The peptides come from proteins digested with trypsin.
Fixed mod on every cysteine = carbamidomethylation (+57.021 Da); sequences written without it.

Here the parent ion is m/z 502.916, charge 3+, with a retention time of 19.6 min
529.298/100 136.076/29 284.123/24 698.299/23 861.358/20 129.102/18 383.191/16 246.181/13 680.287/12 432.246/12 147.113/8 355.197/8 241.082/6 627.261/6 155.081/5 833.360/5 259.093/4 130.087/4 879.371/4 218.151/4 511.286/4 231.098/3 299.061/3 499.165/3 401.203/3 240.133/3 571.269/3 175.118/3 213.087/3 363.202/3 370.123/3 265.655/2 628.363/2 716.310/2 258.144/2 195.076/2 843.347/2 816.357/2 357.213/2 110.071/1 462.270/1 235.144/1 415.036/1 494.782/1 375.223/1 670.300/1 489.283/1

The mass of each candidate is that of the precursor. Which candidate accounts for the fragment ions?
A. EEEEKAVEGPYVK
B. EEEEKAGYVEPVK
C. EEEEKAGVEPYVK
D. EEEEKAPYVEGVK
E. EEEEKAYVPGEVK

E

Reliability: very strong, 99%
Peaks accounted for: y1 147.11; y2 246.18; y3 375.22; y4 432.25; y5 529.30; y6 628.36; b2 259.09; b6 716.31; b7 879.37; y1-H2O 129.10; y1-NH3 130.09; y3-H2O 357.21; y5-H2O 511.29; b2-H2O 241.08; b3-H2O 370.12; b4-H2O 499.17; b5-H2O 627.26; b6-H2O 698.30; b7-H2O 861.36; a2 231.10; int. PG 155.08; int. EK-H2O 240.13; int. EK 258.14; int. PGE 284.12; int. KAY 363.20; int. VPGE 383.19; int. KAYV 462.27; immonium Y 136.08